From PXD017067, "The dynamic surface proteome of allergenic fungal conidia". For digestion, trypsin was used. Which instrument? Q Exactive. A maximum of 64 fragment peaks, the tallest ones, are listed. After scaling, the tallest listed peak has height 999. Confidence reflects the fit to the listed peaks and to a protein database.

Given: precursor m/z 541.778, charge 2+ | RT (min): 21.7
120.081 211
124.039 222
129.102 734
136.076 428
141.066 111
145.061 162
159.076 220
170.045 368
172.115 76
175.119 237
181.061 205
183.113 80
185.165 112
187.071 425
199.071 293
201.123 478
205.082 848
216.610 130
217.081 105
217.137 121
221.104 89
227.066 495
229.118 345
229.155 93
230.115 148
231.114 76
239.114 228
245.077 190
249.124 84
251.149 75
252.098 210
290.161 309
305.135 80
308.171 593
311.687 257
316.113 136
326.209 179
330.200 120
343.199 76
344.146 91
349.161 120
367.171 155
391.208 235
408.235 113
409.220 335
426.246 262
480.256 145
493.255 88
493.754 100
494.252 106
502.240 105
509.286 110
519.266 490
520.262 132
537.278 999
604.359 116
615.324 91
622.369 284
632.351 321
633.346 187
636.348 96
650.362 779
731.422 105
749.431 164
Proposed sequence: GLHTQIVEDA
Confidence: very high
Modifications: none
Formula: C46H75N13O17
Matched intensity: 45%
Bond coverage: 6 of 9
Stretches of unproven order: G1-H3, D9-A10
Ion assignments:
120.081 211 n/a
124.039 222 n/a
129.102 734 n/a
136.076 428 n/a
141.066 111 n/a
145.061 162 n/a
159.076 220 n/a
170.045 368 n/a
172.115 76 n/a
175.119 237 n/a
181.061 205 n/a
183.113 80 n/a
185.165 112 n/a
187.071 425 y2-18
199.071 293 n/a
201.123 478 n/a
205.082 848 y2
216.610 130 n/a
217.081 105 n/a
217.137 121 n/a
221.104 89 n/a
227.066 495 n/a
229.118 345 n/a
229.155 93 n/a
230.115 148 n/a
231.114 76 n/a
239.114 228 n/a
245.077 190 n/a
249.124 84 n/a
251.149 75 n/a
252.098 210 n/a
290.161 309 b3-18
305.135 80 n/a
308.171 593 b3
311.687 257 n/a
316.113 136 y3-18
326.209 179 n/a
330.200 120 n/a
343.199 76 internal TQI
344.146 91 internal VED
349.161 120 internal HTQ-18
367.171 155 internal HTQ
391.208 235 b4-18
408.235 113 n/a
409.220 335 b4
426.246 262 n/a
480.256 145 internal LHTQ
493.255 88 n/a
493.754 100 n/a
494.252 106 n/a
502.240 105 n/a
509.286 110 a5
519.266 490 b5-18
520.262 132 n/a
537.278 999 b5
604.359 116 n/a
615.324 91 n/a
622.369 284 a6
632.351 321 b6-18
633.346 187 n/a
636.348 96 n/a
650.362 779 b6
731.422 105 b7-18
749.431 164 b7